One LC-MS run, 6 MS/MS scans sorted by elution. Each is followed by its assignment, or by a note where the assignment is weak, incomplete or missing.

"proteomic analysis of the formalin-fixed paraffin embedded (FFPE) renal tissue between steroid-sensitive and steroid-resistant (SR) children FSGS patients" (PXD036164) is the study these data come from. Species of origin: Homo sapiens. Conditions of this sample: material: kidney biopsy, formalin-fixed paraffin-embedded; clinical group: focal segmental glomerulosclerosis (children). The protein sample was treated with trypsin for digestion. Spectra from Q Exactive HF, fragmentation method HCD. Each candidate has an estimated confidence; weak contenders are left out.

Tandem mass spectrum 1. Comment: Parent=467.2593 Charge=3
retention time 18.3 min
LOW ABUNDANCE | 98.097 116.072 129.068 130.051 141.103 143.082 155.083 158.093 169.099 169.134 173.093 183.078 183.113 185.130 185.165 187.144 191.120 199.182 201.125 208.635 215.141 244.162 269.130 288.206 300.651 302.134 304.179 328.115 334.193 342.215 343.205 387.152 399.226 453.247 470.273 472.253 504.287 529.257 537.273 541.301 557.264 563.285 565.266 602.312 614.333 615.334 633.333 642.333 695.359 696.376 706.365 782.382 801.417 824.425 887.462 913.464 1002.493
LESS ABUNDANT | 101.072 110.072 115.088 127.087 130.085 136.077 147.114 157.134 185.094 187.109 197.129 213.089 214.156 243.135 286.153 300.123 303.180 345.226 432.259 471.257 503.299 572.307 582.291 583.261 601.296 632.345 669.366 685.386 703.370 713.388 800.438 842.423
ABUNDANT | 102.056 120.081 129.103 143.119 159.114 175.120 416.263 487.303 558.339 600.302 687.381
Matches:
* AK(me)QEELEAALQR (prob. 0.85)
Chemical formula: C59H102N18O21 | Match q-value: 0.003
Assigned peaks: [(101.07, "imm Q"), (102.06, "imm E"), (115.09, "internal-AA-CO"), (143.08, "internal-AA"), (157.13, "internal-AL-CO"), (158.09, "y1-NH3"), (175.12, "y1"), (185.13, "internal-AL"), (197.13, "b2-NH3"), (208.64, "y3(2+)"), (214.16, "b2"), (215.14, "internal-EL-CO"), (243.14, "internal-EL"), (286.15, "y2-NH3"), (300.65, "b5(2+)"), (303.18, "y2"), (342.22, "b3"), (387.15, "internal-QEE"), (416.26, "y3"), (453.25, "b4-H2O"), (470.27, "y4-NH3"), (471.26, "b4"), (487.30, "y4"), (558.34, "y5"), (572.31, "a5"), (582.29, "b5-H2O"), (600.30, "b5"), (669.37, "y6-H2O"), (685.39, "a6"), (687.38, "y6"), (713.39, "b6"), (824.43, "b7-H2O"), (842.42, "b7"), (913.46, "b8")]

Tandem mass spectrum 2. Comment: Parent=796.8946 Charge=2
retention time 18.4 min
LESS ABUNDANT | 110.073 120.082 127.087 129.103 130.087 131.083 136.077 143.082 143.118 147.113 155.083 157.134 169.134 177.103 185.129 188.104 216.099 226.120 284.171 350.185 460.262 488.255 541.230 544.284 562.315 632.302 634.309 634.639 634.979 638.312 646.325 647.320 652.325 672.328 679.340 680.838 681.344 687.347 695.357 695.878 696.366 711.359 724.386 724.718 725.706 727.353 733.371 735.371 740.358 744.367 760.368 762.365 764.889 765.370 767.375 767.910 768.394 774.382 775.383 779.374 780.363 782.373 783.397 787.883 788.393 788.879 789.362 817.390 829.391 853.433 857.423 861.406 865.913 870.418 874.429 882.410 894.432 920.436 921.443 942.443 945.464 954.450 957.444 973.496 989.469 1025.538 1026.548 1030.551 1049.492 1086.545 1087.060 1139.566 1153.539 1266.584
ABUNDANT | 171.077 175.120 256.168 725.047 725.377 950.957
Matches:
* ALAAGGYDVEK(fo)NNSR (prob. 0.85)
Chemical formula: C66H105N21O25 | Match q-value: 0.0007
Assigned peaks: [(136.08, "imm Y"), (157.13, "a2"), (175.12, "y1"), (185.13, "b2"), (256.17, "b3"), (646.33, "y5"), (775.38, "y6"), (787.88, "precursor-H2O(2+)"), (788.39, "precursor-NH3(2+)"), (857.42, "y7-NH3"), (874.43, "y7"), (989.47, "y8"), (1266.58, "y11")]

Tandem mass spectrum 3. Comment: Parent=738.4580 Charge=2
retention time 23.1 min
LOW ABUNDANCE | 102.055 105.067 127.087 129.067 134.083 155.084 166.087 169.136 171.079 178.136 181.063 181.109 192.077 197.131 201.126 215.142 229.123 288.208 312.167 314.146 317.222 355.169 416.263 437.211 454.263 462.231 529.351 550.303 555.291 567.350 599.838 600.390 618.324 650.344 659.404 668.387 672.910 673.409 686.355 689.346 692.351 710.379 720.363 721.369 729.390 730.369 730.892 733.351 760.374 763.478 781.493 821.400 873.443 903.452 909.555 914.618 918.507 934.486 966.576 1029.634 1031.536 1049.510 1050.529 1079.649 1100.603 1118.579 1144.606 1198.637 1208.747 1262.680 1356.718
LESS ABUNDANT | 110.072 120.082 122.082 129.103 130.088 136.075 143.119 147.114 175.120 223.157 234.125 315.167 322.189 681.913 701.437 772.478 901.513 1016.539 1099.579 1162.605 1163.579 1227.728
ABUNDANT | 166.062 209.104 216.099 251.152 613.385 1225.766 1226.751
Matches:
* IHPVDK(me)LTIQGLK (prob. 0.85)
Chemical formula: C68H118N18O18 | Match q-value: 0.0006
Assigned peaks: [(110.07, "imm H"), (129.10, "y1-H2O"), (130.09, "y1-NH3"), (147.11, "y1"), (223.16, "a2"), (251.15, "b2"), (317.22, "y3"), (567.35, "internal-PVDK(me)L"), (613.39, "y11(2+)"), (659.40, "y6"), (672.91, "y12-H2O(2+)"), (673.41, "y12-NH3(2+)"), (681.91, "y12(2+)"), (772.48, "y7"), (901.51, "b8-NH3"), (914.62, "y8"), (1029.63, "y9"), (1208.75, "y11-NH3"), (1225.77, "y11")]

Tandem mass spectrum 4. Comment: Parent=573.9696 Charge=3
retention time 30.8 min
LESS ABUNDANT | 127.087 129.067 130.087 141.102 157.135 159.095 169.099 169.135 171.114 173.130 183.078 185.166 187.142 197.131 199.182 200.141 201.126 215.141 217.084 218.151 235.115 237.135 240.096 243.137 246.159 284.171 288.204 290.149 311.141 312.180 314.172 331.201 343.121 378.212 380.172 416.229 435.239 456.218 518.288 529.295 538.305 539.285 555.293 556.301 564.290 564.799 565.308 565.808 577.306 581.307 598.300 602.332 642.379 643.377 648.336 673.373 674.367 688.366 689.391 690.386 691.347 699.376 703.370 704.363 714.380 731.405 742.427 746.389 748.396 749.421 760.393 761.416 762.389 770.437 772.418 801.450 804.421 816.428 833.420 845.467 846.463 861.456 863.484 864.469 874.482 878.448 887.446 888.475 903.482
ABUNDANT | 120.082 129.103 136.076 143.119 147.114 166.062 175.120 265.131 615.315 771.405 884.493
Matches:
* LSTDDLNSLIAH(cam)AHR (prob. 0.35)
Assigned peaks: [(173.13, "a2"), (175.12, "y1"), (201.13, "b2"), (312.18, "y2"), (529.30, "y9-H2O(2+)"), (538.31, "y9(2+)"), (577.31, "y4"), (648.34, "y5"), (760.39, "y13(2+)"), (761.42, "y6")]

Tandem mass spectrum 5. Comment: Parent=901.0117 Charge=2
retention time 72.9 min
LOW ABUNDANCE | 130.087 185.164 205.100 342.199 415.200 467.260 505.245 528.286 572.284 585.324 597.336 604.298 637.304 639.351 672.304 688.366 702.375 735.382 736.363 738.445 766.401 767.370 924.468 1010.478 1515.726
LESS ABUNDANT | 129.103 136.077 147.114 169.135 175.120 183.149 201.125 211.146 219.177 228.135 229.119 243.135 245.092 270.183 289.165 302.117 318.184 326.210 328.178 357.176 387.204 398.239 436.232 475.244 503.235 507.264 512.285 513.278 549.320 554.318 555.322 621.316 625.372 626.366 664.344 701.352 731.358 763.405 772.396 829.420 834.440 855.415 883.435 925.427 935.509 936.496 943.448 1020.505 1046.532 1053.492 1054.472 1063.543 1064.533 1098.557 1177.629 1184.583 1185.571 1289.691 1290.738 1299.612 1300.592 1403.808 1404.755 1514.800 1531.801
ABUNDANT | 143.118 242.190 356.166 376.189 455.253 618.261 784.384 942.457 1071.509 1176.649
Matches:
* (cam)-LVQNIIQTAVDQFVR (prob. 0.75)
Assigned peaks: [(143.12, "a1"), (175.12, "y1"), (242.19, "a2"), (270.18, "b2"), (398.24, "b3"), (512.29, "b4"), (549.32, "y4"), (625.37, "b5"), (664.34, "y5"), (702.38, "y12(2+)"), (738.45, "b6"), (763.41, "y6"), (766.40, "y13(2+)"), (834.44, "y7"), (935.51, "y8"), (1046.53, "y9-NH3"), (1063.54, "y9"), (1176.65, "y10"), (1514.80, "y13-NH3"), (1531.80, "y13")]

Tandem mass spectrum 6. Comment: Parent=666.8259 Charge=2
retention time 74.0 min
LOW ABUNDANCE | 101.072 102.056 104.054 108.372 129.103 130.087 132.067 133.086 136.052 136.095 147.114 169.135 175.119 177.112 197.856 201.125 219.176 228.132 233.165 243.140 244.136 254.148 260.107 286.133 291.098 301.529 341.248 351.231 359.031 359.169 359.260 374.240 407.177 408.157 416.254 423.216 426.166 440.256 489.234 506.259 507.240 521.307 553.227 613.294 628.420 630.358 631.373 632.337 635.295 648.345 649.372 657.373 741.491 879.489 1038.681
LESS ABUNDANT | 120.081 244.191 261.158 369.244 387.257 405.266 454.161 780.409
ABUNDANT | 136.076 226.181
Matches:
* (fo)-FDYVMQFLNK (prob. 0.85)
Chemical formula: C63H89N13O17S | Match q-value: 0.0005
Assigned peaks: [(101.07, "imm Q"), (104.05, "imm M"), (120.08, "imm F"), (129.10, "y1-H2O"), (130.09, "y1-NH3"), (136.08, "imm Y"), (147.11, "y1"), (261.16, "y2"), (291.10, "b2"), (374.24, "y3"), (407.18, "internal-MQF"), (426.17, "a3"), (454.16, "b3"), (521.31, "y4"), (553.23, "b4"), (632.34, "y5-NH3"), (649.37, "y5"), (780.41, "y6"), (879.49, "y7")]